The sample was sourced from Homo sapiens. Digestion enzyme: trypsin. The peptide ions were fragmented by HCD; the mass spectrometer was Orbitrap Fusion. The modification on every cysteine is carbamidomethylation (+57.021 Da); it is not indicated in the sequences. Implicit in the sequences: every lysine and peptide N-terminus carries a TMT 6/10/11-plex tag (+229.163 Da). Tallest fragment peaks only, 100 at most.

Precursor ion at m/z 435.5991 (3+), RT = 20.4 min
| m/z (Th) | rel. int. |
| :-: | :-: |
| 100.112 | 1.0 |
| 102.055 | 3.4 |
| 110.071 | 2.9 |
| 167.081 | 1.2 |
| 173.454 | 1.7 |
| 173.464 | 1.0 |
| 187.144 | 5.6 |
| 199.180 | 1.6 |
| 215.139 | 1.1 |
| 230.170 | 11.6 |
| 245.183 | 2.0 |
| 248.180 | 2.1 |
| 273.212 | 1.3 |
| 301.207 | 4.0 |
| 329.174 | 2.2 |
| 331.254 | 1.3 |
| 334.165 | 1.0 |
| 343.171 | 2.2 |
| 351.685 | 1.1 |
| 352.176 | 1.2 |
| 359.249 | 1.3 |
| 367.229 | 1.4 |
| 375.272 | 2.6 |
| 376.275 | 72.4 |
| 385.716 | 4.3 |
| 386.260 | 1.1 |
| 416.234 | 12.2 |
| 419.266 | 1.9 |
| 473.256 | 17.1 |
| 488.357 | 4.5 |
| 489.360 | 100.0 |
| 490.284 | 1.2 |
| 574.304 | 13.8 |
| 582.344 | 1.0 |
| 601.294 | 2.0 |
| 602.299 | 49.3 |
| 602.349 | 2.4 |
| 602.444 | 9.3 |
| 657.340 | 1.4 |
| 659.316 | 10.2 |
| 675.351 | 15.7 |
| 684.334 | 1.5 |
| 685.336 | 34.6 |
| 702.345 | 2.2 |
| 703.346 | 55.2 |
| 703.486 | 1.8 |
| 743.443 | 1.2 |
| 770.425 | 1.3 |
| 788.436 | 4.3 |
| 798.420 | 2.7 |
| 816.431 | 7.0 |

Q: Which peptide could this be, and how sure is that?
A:
1) ADGETILK	0.99

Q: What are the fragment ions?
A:
- y2, 489.360
- y1, 376.275
- b5, 703.346
- b4, 602.299
- b5-H2O, 685.336
- b3, 473.256
- a5, 675.351
- a4, 574.304
- b2, 416.234
- cleaved tag, 230.170
- y3, 602.444
- b6, 816.431
- internal TI-CO, 187.144
- a6, 788.436
- b1, 301.207
- immonium E, 102.055
- b6-H2O, 798.420
- y2++, 245.183
- y4, 703.486
- a1, 273.212
- y1-NH3, 359.249
- internal TI, 215.139

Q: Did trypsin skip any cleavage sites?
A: No, none.

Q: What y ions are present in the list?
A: y1, y2, y3 and y4.

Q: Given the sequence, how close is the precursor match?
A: m/z (calc) = 435.5990; error = +0.1 ppm.

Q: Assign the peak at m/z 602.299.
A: The ion observed at m/z 602.299 is b4. It represents the first 4 residues (ADGE), charge 1+.